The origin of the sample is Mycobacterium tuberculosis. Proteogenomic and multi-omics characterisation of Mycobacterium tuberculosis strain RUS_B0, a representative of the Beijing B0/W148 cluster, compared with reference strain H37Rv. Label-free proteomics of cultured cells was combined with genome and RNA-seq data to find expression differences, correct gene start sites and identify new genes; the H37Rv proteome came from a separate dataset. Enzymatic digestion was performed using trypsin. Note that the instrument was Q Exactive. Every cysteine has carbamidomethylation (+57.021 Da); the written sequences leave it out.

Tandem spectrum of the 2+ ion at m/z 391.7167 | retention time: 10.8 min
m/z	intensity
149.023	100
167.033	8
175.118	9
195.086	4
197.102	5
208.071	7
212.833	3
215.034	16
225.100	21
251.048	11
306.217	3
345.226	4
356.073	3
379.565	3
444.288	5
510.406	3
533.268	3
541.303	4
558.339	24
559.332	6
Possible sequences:
- SHNVAVR [0.99]
Elemental formula: C32H55N13O10 | Mass error: -0.8 ppm | Bonds covered: 4 of 6 | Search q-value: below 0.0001 | Species: Mycobacterium tuberculosis | Observed mass: 781.419 Da | Residues whose order the peaks leave open: S1-H2, A5-V6
Peaks accounted for: y1 (175.12), a2 (197.10), b2 (225.10), y3 (345.23), y4 (444.29), y5-NH3 (541.30), y5 (558.34)